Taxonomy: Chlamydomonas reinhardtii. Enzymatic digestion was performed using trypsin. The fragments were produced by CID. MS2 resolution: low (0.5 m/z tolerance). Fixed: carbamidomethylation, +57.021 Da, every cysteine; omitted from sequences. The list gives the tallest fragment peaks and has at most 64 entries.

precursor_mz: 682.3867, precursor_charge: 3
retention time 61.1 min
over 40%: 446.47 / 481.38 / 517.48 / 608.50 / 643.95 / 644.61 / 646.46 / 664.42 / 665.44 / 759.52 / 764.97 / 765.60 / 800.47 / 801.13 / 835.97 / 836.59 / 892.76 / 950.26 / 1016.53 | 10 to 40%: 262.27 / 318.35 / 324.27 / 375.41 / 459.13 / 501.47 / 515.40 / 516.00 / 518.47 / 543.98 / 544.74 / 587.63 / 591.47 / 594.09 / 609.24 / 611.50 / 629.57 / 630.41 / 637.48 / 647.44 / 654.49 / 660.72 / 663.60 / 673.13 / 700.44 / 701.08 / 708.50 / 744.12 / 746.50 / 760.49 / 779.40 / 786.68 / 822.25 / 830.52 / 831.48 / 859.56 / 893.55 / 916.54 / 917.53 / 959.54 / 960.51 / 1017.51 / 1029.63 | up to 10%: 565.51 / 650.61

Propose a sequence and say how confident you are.
LHLPVWLGIGEALEAAIDK [0.99]

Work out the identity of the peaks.
y2 262.27
y3 375.41
y4 446.47
b8²⁺ 459.13
b9²⁺ 515.40
y5 517.48
y5 13C 518.47
b10²⁺ 543.98
y11²⁺ 565.51
y12²⁺ 594.09
b11²⁺ 608.50
b12²⁺ 643.95
y6 646.46
y6 13C 647.44
y13²⁺ 650.61
b13²⁺ 700.44
b6 746.50
y7 759.52
y7 13C 760.49
b14²⁺ 764.97
b15²⁺ 800.47
y8 830.52
y8 13C 831.48
b16²⁺ 835.97
b7 859.56
b17²⁺ 892.76
b8 916.54
b8 13C 917.53
b18²⁺ 950.26
y9 959.54
y9 13C 960.51
y10 1016.53
y10 13C 1017.51
b9 1029.63

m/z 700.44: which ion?
At m/z 700.44 the ion is b13²⁺, which denotes the first 13 residues (LHLPVWLGIGEAL), charge 2+.

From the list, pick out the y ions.
y2, y3, y4, y5, y6, y7, y8, y9, y10, y11, y12 and y13.

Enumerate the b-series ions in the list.
b6, b7, b8, b9, b10, b11, b12, b13, b14, b15, b16, b17 and b18.